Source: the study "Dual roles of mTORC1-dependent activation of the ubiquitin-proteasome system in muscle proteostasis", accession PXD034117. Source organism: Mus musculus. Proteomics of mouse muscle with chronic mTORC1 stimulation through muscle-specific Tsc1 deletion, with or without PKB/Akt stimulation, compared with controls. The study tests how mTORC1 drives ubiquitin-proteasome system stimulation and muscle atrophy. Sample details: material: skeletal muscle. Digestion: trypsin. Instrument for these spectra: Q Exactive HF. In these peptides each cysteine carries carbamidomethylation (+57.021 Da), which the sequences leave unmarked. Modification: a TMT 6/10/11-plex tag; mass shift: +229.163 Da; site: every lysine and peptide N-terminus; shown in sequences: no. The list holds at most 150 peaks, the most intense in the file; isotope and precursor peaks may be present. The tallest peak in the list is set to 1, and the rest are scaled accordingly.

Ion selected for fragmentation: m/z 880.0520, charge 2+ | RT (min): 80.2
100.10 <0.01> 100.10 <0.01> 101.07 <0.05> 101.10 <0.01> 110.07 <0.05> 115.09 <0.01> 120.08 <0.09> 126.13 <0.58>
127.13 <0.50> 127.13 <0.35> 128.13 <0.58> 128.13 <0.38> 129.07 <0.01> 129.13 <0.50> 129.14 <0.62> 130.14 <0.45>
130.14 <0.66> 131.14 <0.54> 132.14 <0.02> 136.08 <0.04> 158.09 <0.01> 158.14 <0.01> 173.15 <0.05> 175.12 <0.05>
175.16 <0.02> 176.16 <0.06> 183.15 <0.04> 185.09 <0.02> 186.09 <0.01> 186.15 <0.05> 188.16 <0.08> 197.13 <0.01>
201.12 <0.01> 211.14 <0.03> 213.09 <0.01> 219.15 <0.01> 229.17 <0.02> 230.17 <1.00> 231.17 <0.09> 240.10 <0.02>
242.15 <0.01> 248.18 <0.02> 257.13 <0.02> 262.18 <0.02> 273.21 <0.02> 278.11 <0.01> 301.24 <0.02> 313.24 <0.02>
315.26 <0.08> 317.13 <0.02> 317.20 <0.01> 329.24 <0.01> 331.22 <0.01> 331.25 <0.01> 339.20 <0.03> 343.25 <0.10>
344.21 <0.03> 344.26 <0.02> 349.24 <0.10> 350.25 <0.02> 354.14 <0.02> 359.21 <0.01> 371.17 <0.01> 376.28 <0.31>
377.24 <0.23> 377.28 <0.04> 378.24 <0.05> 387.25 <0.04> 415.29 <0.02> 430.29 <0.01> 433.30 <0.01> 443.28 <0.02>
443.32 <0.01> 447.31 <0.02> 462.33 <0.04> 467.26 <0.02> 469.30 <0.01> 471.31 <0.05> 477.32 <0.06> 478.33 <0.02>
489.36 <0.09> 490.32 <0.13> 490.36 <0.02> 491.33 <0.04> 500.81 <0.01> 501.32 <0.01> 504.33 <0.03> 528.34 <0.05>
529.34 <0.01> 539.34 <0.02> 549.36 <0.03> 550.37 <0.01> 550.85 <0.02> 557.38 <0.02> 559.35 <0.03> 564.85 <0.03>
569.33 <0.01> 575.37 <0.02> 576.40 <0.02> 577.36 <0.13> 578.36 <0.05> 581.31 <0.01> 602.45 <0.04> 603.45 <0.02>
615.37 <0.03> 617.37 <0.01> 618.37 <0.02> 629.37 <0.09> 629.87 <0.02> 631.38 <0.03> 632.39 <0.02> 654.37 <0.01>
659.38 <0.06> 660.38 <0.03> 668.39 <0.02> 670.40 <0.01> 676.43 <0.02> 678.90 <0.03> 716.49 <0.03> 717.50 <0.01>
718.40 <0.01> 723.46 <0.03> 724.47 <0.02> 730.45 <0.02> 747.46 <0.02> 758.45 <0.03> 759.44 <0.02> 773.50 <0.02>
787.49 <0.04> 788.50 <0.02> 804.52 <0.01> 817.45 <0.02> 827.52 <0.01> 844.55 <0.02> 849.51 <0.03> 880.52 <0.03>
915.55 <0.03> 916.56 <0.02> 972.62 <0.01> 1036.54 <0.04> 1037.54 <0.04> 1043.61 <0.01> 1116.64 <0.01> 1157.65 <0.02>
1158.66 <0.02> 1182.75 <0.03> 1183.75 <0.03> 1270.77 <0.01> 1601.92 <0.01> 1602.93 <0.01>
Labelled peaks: 376.28 = y(1) | 489.36 = y(2) | 602.45 = y(3) | 716.49 = y(4) | 844.55 = y(5) | 972.62 = y(6) | 1182.75 = y(8) | 377.24 = b(1) | 490.32 = b(2) | 577.36 = b(3) | 787.49 = b(5) | 915.55 = b(6) | 1043.61 = b(7) | 1157.65 = b(8) | 827.52 = y(5)-NH3 | 559.35 = b(3)-H2O | 349.24 = a(1) | 462.33 = a(2) | 549.36 = a(3) | 339.20 = int PLQ | 371.17 = int QQN | 467.26 = int PLQQ | 581.31 = int PLQQN | 101.07 = immonium Q | 120.08 = immonium F | 230.17 = intact tag | 126.13 = reporter ion | 127.13 = reporter ion | 127.13 = reporter ion | 128.13 = reporter ion | 128.13 = reporter ion | 129.13 = reporter ion | 129.14 = reporter ion | 130.14 = reporter ion | 130.14 = reporter ion | 131.14 = reporter ion | 132.14 = reporter ion M+1 | 231.17 = intact tag M+1 | 350.25 = a(1) M+1 | 377.28 = y(1) M+1 | 378.24 = b(1) M+1 | 490.36 = y(2) M+1 | 491.33 = b(2) M+1 | 550.37 = a(3) M+1 | 578.36 = b(3) M+1 | 603.45 = y(3) M+1 | 717.50 = y(4) M+1 | 788.50 = b(5) M+1 | 916.56 = b(6) M+1 | 1158.66 = b(8) M+1 | 1183.75 = y(8) M+1
Sequence: FLSPLQQNLLK 0.99
Formula: C77[13C]8H141N17[15N]2O20 | Cleavages seen: 9 of 10 | Source protein: UDP-glucose:glycoprotein glucosyltransferase 1 (Uggt1, Q6P5E4) | Residues: 109-119 | Precursor neutral mass: 1758.089 Da | Residues the ladder does not order: P4-L5